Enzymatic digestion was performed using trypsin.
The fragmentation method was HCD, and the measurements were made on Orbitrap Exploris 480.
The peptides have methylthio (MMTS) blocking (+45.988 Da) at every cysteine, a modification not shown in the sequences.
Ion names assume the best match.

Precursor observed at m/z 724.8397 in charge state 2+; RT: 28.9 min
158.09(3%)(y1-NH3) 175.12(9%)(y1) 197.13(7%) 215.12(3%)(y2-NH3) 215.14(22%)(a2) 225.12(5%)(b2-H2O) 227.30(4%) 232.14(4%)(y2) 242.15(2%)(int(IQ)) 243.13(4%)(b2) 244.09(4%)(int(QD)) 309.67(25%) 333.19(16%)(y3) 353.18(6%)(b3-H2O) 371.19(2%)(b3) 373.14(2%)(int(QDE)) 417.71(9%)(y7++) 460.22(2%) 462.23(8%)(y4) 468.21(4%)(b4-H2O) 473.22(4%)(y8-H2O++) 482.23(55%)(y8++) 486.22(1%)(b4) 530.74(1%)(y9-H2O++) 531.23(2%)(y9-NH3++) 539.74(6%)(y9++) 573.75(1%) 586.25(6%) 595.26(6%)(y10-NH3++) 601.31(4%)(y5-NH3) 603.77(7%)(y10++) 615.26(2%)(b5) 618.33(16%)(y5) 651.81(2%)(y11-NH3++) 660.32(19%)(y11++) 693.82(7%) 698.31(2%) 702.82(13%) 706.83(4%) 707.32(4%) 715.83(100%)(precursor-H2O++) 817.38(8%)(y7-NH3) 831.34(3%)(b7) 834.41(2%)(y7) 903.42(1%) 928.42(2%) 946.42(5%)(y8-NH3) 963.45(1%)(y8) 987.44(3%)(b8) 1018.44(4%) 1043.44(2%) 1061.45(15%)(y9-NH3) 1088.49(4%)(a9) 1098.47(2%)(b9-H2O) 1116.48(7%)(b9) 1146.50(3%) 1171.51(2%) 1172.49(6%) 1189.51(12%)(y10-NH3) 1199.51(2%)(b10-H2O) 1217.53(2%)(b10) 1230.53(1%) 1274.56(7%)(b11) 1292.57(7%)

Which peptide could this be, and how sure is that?
EIQDETDRETGR, 0.90

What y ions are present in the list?
y1, y2, y3, y4, y5, y7, y8, y9, y10 and y11.